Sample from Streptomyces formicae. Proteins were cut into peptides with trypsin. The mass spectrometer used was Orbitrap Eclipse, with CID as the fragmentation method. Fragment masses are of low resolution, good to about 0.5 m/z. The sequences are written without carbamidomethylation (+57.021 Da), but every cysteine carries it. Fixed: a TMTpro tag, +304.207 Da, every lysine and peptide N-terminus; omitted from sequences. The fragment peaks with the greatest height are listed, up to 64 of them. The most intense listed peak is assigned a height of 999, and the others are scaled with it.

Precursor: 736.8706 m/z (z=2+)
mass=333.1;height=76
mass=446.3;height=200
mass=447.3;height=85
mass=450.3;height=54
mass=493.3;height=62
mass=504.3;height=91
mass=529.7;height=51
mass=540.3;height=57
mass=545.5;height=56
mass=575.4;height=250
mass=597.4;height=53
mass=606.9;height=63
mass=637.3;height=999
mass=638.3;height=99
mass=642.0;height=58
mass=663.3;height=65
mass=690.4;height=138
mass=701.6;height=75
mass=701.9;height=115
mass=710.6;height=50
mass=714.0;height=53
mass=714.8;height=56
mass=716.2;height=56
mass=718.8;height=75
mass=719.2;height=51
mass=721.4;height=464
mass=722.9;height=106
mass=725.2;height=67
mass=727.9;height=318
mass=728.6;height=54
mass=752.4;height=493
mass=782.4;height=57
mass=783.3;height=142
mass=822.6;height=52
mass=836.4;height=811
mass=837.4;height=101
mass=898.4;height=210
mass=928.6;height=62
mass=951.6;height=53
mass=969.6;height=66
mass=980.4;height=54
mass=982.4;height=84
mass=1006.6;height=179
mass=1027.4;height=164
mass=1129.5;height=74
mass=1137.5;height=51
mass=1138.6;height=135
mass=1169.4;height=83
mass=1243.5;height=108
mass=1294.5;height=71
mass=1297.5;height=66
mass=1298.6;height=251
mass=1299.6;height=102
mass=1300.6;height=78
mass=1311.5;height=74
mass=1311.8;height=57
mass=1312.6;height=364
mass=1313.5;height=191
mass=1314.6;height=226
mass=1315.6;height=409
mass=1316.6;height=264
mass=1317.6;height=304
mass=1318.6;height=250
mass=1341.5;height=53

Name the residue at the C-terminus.
Arginine, written R.

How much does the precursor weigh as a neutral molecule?
Result 1471.727 Da; calc: (m/z − 1.00728) × 2.

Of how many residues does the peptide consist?
The peptide has 10 residues.

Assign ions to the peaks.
[(637.3, "y5"), (752.4, "y6 +D"), (980.4, "y8 +LD"), (493.3, "b2 +GM"), (721.4, "b4 +LD"), (836.4, "b5 +D"), (1006.6, "b7 +GL"), (1169.4, "b8 +Y"), (1298.6, "b9 +E"), (450.3, "y3-NH3"), (727.9, "parent-H2O²⁺"), (638.3, "y5+i"), (837.4, "b5+i"), (1299.6, "b9+i")]

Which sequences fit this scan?
1) GMLDDGLYER | confident, 99%

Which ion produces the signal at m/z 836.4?
Ion: b5. m/z: 836.4. Corresponds to the first 5 residues (GMLDD), charge 1+.

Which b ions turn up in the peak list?
b2, b4, b5, b7, b8 and b9.